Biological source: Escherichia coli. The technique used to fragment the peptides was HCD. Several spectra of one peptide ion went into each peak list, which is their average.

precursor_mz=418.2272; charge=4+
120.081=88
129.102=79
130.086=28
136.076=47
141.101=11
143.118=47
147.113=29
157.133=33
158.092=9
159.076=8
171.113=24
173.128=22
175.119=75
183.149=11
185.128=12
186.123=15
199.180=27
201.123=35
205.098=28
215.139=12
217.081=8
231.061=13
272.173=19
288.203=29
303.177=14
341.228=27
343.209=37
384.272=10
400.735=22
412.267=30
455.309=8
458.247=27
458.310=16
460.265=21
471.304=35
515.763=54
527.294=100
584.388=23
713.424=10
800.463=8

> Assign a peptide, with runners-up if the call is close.
RIAADIDDSELKAPR, 99%

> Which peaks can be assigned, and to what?
175.12 -> y_1, 272.17 -> y_2, 343.21 -> y_3, 471.30 -> y_4, 584.39 -> y_5, 713.42 -> y_6, 800.46 -> y_7, 400.74 -> y_7^2, 458.25 -> y_8^2, 515.76 -> y_9^2, 341.23 -> b_3, 412.27 -> b_4, 527.29 -> b_5, 158.09 -> y_1-NH3, 384.27 -> a_4, 157.13 -> internal IA-CO, 185.13 -> internal IA, 217.08 -> internal SE, 231.06 -> internal DD